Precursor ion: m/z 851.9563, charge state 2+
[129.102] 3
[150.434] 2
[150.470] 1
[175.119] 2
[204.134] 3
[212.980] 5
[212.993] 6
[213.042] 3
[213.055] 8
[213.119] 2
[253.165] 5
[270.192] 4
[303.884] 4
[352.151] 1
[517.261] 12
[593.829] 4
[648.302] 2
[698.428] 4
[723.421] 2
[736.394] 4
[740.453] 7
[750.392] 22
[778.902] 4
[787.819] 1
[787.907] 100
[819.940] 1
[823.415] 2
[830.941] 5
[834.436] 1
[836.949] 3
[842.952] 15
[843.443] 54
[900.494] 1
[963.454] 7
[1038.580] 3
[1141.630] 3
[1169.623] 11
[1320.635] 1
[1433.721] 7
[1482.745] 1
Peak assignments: {"y1-H2O": 129.102, "y2": 204.134, "b2-NH3": 253.165, "b2": 270.192, "y5": 517.261, "b10++": 593.829, "y6": 648.302, "b6-NH3": 723.421, "b6": 740.453, "b13++": 750.392, "b14++": 778.902, "p-H2O++": 842.952, "p-NH3++": 843.443, "y9": 963.454, "b9-NH3": 1038.580, "b10-NH3": 1169.623, "y12": 1320.635, "y13": 1433.721, "b13-NH3": 1482.745}
Peptide matches:
* LRISNRPAFMPSEGK (prob. 50%)
* LRLSNRPAFMPSEGK (prob. 50%)
Observed mass: 1701.898 Da

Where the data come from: The sample was obtained from Homo sapiens. Conditions of this sample: material: right atrium biopsy; clinical group: mitral valve regurgitation; fraction: 5. The enzyme used for digestion was trypsin. MS instrument: Q Exactive | fragmentation: HCD.